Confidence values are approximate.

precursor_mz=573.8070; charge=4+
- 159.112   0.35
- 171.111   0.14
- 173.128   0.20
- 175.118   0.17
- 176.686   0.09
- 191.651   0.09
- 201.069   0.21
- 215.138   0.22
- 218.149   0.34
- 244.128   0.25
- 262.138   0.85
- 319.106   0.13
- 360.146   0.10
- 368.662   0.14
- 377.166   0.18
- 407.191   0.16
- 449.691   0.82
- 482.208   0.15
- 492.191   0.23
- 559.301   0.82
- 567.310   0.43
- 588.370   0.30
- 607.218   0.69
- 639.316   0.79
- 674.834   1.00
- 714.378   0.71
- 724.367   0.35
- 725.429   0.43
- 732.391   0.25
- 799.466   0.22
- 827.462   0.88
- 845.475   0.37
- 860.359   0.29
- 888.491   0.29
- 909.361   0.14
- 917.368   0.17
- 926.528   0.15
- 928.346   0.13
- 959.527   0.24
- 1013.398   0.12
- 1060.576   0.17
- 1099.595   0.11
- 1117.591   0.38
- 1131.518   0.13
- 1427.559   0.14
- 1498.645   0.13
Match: EIDKVFIVAC[Carbamidomethyl]GTAYHSGLLAK
Reliability: 99%
Also possible: none found
Modifications: carbamidomethylation on C10
Mass error: +0.2 ppm
Backbone bonds with an ion: 11 of 20
Species: Mycolicibacterium smegmatis
Precursor neutral mass: 2291.199 Da
Identified fragments: 171.11 -> internal VA | 215.14 -> a2 | 218.15 -> y2 | 244.13 -> internal DK | 319.11 -> internal C[Carbamidomethyl]GT | 559.30 -> y11^2+ | 567.31 -> b5-H2O | 588.37 -> y6 | 639.32 -> y12^2+ | 674.83 -> y13^2+ | 714.38 -> b6-H2O | 724.37 -> y14^2+ | 725.43 -> y7 | 732.39 -> b6 | 827.46 -> b7-H2O | 845.48 -> b7 | 888.49 -> y8 | 926.53 -> b8-H2O | 959.53 -> y9 | 1060.58 -> y10 | 1099.60 -> y11-H2O | 1117.59 -> y11

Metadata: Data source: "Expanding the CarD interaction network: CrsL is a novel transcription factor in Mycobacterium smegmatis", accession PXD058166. The sample is from Mycolicibacterium smegmatis. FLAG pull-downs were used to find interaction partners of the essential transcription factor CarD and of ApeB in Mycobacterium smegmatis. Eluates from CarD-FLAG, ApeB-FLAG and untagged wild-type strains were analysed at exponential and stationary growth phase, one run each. Sample conditions: material: cells; genotype: ApeB-FLAG; treatment: anhydrotetracycline induction; dose: 10 ng/mL anhydrotetracycline; time: stationary phase (24 h); medium: Middlebrook 7H9 with 0.2% glycerol and 0.05% Tween 80; extract: anti-FLAG immunoprecipitation eluate. Enzyme used for proteolysis: trypsin. How were the spectra acquired? On Orbitrap Fusion Lumos, using HCD.